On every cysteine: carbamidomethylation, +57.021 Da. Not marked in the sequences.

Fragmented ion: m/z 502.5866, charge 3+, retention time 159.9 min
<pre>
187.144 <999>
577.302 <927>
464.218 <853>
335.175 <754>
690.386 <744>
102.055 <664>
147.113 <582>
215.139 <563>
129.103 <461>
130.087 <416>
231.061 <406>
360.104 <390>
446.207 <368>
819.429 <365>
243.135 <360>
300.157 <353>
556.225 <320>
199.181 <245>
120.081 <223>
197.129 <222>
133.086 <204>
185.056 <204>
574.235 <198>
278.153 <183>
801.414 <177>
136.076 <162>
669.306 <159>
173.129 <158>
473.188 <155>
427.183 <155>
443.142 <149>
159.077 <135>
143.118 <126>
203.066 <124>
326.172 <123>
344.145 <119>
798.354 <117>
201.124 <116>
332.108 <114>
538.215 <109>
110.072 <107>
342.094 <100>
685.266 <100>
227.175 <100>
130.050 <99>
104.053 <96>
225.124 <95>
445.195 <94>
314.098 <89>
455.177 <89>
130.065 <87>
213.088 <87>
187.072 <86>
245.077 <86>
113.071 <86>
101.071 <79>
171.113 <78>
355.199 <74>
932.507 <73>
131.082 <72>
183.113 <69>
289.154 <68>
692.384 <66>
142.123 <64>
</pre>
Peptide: TLN(deam)DELEIIEGMK, very strong, 99%
Bonds covered: 10 of 12
From protein: 60 kDa heat shock protein, mitochondrial (HSPD1, P10809)
Protein positions: 206-218
Taxon: Homo sapiens
Observed mass: 1504.738 Da
Residues whose order the peaks leave open: T1-L2, N3-D4
Annotated peaks:
imm(E) 102.055
imm(M) 104.053
y1-H2O 129.103
y1-NH3 130.087
y1 147.113
internal EG-CO 159.077
internal EG 187.072
a2 187.144
b2-H2O 197.129
internal II-CO 199.181
internal N(deam)D-CO 203.066
b2 215.139
internal EL-H2O 225.124
internal II 227.175
internal N(deam)D 231.061
internal EL 243.135
internal DE 245.077
y2 278.153
y5²⁺ 289.154
internal IEG 300.157
y3 335.175
internal N(deam)DE-H2O 342.094
internal LN(deam)D 344.145
internal N(deam)DE 360.104
b4-H2O 427.183
b4 445.195
y4-H2O 446.207
y4 464.218
internal LN(deam)DE 473.188
b5-H2O 556.225
b5 574.235
y5 577.302
b6-H2O 669.306
y6 690.386
b7-H2O 798.354
y7-H2O 801.414
y7 819.429
y8 932.507

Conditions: The biological material was derived from Homo sapiens. Sample conditions: method: Q Exactive, LC-MS/MS. The enzyme used for digestion was trypsin. Precursor fragmentation: HCD.